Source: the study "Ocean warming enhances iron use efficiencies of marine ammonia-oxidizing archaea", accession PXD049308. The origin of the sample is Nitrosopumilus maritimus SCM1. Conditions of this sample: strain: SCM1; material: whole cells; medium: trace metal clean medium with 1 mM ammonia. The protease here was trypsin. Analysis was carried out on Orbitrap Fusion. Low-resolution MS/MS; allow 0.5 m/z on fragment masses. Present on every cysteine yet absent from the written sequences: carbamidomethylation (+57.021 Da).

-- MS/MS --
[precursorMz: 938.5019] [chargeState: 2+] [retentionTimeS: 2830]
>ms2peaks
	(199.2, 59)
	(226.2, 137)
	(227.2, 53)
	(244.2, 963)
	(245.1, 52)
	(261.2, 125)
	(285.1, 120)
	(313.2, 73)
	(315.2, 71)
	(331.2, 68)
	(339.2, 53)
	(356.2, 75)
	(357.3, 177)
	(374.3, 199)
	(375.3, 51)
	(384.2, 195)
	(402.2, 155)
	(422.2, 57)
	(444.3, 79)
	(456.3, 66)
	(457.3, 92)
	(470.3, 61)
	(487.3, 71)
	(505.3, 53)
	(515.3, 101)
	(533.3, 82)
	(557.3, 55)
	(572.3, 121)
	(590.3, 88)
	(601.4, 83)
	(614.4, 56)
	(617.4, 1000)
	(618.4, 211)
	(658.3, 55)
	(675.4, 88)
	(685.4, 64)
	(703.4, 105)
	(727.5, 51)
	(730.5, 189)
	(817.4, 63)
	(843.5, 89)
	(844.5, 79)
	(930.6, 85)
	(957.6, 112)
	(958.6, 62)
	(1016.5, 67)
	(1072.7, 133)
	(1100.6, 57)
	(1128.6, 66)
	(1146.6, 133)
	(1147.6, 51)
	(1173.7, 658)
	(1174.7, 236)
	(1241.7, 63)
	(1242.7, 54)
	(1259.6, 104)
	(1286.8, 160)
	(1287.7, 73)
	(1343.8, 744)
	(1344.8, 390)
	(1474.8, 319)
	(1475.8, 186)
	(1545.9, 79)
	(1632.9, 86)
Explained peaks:
357.3  y_3
617.4  y_5
730.5  y_6
843.5  y_7
957.6  y_8
1072.7  y_9
1173.7  y_10
1286.8  y_11
1343.8  y_12
1474.8  y_13
1545.9  y_14
1632.9  y_15
331.2  b_4
402.2  b_5
533.3  b_6
590.3  b_7
703.4  b_8
1146.6  b_12
1259.6  b_13
339.2  y_3-H2O
313.2  b_4-H2O
384.2  b_5-H2O
515.3  b_6-H2O
572.3  b_7-H2O
685.4  b_8-H2O
1016.5  b_11-NH3
1128.6  b_12-H2O
1241.7  b_13-H2O
374.3  a_5
505.3  a_6
675.4  a_8
226.2  b_3-H2O or y_2-H2O
244.2  b_3 or y_2
618.4  y_5 iso1
958.6  y_8 iso1
1147.6  b_12 iso1
1174.7  y_10 iso1
1287.7  y_11 iso1
1344.8  y_12 iso1
1475.8  y_13 iso1
Likeliest peptide: SGVSAMGITDNILPYIPK (confident, 99%)
Chemical formula: C84H138N20O26S
Calculated monoisotopic mass: 1874.9812 Da
Precursor mass error: +4.3 ppm
Intensity explained: 83%
Cleavages seen: 12 of 17
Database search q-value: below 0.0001
Protein: aspartate-semialdehyde dehydrogenase (Nmar_1586, A9A604)
Residues the ladder does not order: S1-V3, P14-Y15, I16-K18